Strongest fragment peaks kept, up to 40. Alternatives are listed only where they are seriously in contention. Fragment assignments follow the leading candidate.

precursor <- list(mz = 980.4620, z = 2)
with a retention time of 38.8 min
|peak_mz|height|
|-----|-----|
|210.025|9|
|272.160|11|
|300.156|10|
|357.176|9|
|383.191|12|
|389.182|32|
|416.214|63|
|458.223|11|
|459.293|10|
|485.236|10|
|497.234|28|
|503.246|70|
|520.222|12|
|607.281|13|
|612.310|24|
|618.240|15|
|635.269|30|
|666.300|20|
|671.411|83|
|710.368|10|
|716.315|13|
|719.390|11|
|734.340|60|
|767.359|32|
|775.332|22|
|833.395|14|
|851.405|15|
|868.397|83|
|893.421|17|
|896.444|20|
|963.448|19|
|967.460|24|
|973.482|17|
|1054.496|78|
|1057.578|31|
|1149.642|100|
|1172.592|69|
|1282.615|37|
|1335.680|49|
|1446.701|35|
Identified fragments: 416.214 = y4, 503.246 = y5, 666.300 = y6, 767.359 = y7, 868.397 = y8, 967.460 = y9, 1054.496 = y10, 1282.615 = y12, 300.156 = b3, 357.176 = b4, 458.223 = b5, 485.236 = y5-H2O, 497.234 = b6-H2O, 775.332 = b8-H2O, 272.160 = a3
Best candidate: [Acetyl]-SGIGTGYDLSVTTYSPDGK (secure, 99%)
Error: -0.7 ppm; Share of listed intensity explained: 41%; Protein match: Proteasome subunit alpha type-3 (PPAR00522_LOCUS13805, A0A7S0YIX0)

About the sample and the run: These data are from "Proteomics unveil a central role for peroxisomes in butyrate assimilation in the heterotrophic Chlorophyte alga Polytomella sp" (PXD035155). This sample is of Polytomella sp. SAG 198.80 origin. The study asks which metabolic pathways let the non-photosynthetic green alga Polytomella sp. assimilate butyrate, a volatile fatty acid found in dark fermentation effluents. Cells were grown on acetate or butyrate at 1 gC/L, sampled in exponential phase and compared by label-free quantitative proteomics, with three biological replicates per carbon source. Experimental condition: strain: SAG 198.80; material: cells; medium: HBP medium with butyrate (1 gC/L); time: exponential growth phase. Protein digestion was performed with trypsin. The measurements were made on Q Exactive HF.